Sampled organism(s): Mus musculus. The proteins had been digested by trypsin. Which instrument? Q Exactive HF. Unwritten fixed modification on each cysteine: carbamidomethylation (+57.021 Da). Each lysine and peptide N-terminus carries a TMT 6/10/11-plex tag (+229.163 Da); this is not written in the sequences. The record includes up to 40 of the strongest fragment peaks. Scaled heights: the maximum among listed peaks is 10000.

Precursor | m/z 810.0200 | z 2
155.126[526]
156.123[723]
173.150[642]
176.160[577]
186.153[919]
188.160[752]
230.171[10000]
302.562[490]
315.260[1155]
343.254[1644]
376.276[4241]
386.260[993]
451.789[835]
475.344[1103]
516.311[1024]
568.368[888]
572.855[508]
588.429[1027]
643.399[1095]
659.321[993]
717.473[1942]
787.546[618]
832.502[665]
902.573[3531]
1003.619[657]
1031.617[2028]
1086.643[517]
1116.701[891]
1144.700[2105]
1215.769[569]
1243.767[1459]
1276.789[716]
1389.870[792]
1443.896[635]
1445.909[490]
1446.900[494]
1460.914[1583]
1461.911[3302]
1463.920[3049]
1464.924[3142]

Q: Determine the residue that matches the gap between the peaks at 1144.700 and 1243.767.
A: The step is 99.067; valine (V) has residue mass 99.068 and matches it.

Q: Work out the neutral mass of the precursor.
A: The calculation (m/z − 1.00728) × 2 returns 1618.025 Da.

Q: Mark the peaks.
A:
ion	m/z
y1 +K	376.28
y2 +V	475.34
y3 +L	588.43
y4 +E	717.47
y5 +D	832.50
y7 +SK	1276.79
b1 +L	343.25
b3 +SK	787.55
b4 +D	902.57
b4²⁺	451.79
b5 +E	1031.62
b5²⁺	516.31
b6 +L	1144.70
b6²⁺	572.86
b7 +V	1243.77
a1	315.26
a5	1003.62
a6	1116.70
a7	1215.77
tag ion	230.17

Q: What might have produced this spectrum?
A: LSKDELVK - fairly high

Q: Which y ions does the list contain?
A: y1, y2, y3, y4, y5 and y7.

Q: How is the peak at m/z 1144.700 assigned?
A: At m/z 1144.700 the ion is b6, which denotes the first 6 residues (LSKDEL), charge 1+.

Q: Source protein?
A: Collagen alpha-1(VI) chain (Col6a1, Q04857), residues 644 to 651.